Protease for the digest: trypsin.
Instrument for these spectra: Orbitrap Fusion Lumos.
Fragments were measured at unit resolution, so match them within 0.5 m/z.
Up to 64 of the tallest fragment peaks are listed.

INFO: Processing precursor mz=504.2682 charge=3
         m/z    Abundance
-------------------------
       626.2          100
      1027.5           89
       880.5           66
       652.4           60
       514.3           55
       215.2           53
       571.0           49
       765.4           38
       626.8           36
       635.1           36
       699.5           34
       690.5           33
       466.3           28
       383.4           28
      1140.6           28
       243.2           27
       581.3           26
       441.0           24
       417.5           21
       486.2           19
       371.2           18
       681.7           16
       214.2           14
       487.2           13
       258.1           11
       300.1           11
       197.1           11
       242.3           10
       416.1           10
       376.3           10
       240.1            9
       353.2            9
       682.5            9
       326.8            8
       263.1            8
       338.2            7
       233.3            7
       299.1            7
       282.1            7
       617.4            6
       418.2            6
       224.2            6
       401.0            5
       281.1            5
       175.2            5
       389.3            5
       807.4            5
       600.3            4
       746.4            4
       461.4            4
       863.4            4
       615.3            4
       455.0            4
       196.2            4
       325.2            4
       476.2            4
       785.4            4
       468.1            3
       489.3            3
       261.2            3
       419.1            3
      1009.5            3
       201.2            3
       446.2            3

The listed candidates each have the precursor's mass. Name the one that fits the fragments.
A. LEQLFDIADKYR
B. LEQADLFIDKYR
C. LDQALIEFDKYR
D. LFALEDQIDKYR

LEQLFDIADKYR, candidate A. Number of matched b and y ions: 20 for A, 11 for B, 7 for C and 8 for D.

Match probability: 99%
Peak labels:
  175.2 y(1)
  215.2 a(2)
  243.2 b(2)
  326.8 y(5)++
  338.2 y(2)
  353.2 b(3)-H2O
  371.2 b(3)
  383.4 y(6)++
  441.0 y(7)++
  466.3 y(3)
  514.3 y(8)++
  571.0 y(9)++
  581.3 y(4)
  635.1 y(10)++
  652.4 y(5)
  690.5 y(11)-H2O++
  699.5 y(11)++
  746.4 b(6)
  765.4 y(6)
  863.4 y(7)-NH3
  880.5 y(7)
  1009.5 y(8)-H2O
  1027.5 y(8)
  1140.6 y(9)